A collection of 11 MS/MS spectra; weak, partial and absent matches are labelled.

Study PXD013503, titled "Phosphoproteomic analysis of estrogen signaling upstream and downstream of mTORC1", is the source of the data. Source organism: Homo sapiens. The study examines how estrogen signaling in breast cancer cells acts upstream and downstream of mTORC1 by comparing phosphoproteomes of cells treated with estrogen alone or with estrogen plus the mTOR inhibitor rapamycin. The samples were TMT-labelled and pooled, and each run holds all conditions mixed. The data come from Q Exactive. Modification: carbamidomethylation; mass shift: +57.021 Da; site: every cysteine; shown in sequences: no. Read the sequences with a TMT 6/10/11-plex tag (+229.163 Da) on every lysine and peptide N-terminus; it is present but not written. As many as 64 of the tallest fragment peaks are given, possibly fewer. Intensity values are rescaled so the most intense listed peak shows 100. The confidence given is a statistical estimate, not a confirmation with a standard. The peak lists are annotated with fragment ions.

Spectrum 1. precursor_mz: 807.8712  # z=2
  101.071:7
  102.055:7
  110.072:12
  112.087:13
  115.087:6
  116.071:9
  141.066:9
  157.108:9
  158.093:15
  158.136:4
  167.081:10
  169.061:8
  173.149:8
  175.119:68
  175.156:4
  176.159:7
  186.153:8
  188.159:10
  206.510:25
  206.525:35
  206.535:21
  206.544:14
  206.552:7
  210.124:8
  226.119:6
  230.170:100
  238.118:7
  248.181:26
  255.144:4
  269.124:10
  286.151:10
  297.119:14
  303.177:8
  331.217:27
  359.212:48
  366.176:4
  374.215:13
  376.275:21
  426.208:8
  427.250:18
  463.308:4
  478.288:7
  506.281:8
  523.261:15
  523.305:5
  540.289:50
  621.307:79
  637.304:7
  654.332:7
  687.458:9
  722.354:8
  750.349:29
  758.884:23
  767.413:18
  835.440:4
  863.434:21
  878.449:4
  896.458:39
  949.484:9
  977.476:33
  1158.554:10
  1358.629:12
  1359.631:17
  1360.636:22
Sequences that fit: not identified

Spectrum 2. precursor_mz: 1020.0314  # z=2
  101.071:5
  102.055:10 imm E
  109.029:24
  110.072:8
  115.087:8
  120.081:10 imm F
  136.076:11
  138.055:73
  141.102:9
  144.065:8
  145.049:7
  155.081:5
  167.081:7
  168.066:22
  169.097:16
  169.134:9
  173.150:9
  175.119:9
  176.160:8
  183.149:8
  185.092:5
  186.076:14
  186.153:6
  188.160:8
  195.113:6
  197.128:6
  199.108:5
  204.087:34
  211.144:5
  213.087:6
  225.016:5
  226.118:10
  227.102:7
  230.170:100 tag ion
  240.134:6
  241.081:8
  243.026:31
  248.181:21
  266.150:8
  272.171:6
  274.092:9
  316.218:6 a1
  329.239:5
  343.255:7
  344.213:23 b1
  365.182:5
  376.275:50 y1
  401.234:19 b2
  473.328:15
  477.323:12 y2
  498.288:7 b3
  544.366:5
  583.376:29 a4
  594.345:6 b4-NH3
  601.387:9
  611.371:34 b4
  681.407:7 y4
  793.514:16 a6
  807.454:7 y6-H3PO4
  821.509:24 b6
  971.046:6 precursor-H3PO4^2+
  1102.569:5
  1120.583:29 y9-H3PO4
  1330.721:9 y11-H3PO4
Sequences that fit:
1. NGPLPIPSEGS[Phospho]GFTK, probability 85%
2. NGPLPIPS[Phospho]EGSGFTK, probability 15%

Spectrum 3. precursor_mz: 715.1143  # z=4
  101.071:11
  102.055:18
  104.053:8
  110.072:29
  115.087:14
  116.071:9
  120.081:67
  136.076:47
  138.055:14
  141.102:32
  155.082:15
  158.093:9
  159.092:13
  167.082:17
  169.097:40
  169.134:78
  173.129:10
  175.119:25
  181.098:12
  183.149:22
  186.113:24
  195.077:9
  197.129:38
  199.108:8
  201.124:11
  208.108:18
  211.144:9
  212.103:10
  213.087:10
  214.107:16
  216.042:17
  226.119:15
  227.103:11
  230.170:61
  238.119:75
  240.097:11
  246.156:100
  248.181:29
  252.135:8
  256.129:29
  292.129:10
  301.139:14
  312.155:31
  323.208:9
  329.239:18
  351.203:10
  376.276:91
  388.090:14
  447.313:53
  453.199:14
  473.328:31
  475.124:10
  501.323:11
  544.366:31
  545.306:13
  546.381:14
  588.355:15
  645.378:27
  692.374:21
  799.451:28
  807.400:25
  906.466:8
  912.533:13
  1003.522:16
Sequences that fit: unidentified

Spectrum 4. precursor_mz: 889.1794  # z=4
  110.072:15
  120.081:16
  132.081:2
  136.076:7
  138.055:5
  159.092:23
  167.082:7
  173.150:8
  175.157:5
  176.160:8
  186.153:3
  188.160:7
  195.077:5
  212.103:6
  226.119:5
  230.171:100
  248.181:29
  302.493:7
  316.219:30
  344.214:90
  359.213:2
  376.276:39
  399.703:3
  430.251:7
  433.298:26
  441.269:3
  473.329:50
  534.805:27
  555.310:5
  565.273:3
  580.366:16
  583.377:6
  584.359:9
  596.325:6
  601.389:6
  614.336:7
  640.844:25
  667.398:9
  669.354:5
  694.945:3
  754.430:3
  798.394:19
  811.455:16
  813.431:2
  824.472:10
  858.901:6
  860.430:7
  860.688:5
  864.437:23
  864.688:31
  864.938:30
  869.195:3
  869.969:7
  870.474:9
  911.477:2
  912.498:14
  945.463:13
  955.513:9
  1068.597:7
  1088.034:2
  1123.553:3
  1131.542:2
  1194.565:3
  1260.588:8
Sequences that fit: no reliable match

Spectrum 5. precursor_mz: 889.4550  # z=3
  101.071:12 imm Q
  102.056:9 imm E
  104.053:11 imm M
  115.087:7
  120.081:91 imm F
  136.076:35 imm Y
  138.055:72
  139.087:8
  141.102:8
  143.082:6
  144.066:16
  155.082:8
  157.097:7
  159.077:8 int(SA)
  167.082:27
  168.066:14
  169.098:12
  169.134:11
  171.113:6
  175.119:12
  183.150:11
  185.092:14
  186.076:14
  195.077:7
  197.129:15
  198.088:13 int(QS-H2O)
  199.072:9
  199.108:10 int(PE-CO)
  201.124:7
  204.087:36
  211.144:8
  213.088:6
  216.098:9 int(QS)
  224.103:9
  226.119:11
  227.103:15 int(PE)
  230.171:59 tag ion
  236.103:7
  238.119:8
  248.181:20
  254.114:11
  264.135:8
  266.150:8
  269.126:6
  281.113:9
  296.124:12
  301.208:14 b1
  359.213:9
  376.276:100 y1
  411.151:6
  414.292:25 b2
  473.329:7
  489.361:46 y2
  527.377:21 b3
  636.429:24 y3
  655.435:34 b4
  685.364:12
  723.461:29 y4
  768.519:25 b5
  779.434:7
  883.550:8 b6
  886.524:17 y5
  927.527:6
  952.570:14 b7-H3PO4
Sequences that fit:
1. AILQLDS[Phospho]PESAQSMYSFLK, probability 95%

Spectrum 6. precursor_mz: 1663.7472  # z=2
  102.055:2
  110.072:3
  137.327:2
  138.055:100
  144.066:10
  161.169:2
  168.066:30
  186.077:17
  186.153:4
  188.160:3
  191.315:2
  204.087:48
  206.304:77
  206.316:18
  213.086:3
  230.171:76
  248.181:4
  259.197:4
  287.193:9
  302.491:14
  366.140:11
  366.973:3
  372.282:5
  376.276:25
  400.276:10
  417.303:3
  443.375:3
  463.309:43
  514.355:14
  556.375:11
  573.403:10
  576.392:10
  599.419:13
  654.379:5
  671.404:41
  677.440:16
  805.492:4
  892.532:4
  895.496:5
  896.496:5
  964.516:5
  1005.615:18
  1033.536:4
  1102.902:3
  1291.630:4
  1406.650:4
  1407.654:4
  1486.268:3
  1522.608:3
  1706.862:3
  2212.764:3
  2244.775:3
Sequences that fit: unknown

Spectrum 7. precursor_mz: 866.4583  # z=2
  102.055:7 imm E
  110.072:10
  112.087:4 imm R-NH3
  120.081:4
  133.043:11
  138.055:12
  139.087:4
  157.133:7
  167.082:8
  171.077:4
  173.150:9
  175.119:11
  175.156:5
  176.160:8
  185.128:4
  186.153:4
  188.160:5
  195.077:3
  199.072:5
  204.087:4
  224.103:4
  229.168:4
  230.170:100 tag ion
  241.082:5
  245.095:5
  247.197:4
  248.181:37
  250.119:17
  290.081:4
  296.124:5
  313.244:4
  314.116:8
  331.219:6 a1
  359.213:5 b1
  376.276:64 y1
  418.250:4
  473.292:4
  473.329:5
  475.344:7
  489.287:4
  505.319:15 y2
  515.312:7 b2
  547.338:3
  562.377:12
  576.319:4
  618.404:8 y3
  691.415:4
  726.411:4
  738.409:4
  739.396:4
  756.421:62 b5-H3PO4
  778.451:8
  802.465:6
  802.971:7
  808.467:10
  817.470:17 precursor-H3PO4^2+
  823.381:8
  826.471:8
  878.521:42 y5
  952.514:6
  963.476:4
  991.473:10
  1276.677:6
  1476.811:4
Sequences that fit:
1. ERAST[Phospho]PYIEK, probability 80%
2. ERAS[Phospho]TPYIEK, probability 15%

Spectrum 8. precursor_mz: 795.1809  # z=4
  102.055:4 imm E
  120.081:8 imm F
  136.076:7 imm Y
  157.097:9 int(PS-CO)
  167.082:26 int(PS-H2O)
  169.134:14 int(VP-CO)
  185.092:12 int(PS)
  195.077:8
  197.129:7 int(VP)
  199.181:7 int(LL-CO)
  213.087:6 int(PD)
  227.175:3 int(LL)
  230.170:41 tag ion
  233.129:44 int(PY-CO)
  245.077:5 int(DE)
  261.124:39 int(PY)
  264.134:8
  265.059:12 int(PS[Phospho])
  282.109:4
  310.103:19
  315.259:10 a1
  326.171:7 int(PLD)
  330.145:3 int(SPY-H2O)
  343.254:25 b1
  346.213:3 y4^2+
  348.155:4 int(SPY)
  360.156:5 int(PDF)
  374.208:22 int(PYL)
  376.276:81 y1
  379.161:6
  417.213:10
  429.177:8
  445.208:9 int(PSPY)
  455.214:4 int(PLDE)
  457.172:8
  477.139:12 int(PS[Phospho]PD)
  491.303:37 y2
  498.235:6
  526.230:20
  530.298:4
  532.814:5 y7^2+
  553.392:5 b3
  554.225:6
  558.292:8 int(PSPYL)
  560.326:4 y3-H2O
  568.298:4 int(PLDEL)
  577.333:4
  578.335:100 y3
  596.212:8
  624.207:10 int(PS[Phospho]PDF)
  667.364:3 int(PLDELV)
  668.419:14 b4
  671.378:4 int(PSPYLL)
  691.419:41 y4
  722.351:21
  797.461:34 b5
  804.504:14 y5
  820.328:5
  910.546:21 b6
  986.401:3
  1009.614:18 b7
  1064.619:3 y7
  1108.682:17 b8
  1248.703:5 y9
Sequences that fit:
1. IPLDELVVPS[Phospho]PDFPVPSPYLLSDK as its M+2 isotope, probability 95%

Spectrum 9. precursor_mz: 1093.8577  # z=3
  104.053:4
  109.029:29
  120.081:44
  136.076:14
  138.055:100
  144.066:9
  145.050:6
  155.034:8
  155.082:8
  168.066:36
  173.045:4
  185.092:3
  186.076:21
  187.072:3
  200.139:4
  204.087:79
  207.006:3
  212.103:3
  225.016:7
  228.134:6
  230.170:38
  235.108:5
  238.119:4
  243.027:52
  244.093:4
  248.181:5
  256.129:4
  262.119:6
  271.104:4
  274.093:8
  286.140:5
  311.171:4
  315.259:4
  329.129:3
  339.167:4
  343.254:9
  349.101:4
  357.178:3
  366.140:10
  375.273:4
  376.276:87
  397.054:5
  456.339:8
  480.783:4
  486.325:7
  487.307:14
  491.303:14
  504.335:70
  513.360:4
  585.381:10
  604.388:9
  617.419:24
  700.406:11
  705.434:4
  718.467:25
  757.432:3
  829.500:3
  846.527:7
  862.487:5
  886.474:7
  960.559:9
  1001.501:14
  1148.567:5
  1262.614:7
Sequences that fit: unidentified

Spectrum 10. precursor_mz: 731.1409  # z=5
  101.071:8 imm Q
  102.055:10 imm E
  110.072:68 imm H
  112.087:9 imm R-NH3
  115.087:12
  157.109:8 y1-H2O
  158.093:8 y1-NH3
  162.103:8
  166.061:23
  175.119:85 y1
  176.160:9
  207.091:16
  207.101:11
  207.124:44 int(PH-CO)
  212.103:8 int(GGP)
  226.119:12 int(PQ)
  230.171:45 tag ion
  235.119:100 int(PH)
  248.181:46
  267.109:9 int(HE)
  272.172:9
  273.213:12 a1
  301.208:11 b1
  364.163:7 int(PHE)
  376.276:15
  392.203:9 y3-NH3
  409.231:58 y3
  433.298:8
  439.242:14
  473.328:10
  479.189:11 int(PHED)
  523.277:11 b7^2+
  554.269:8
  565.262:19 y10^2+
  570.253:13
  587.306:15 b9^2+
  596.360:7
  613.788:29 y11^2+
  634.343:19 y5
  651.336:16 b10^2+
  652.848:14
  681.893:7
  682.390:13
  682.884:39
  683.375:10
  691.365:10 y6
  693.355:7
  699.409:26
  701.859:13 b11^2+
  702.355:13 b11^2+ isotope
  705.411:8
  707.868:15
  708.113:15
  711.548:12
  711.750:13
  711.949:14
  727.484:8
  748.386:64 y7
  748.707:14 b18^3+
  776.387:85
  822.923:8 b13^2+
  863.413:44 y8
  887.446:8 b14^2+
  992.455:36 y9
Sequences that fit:
1. AQTTREEGAQTLEEDRAQT[Phospho]PHEDGGPQPHR as its M+1 isotope, probability 95%

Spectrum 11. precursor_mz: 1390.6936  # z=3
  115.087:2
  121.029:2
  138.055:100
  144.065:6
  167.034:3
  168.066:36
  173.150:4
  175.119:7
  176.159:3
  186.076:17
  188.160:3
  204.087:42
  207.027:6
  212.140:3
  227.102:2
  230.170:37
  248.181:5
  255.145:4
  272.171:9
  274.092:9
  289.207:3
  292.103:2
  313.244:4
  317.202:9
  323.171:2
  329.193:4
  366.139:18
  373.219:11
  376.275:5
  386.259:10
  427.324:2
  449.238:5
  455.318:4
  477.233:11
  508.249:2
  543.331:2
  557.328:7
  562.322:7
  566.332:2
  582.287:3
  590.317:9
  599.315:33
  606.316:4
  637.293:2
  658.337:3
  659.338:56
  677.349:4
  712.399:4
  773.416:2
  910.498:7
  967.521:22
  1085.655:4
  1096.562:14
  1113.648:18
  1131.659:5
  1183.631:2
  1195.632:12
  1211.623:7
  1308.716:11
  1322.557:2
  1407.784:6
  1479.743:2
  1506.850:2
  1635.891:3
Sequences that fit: unassigned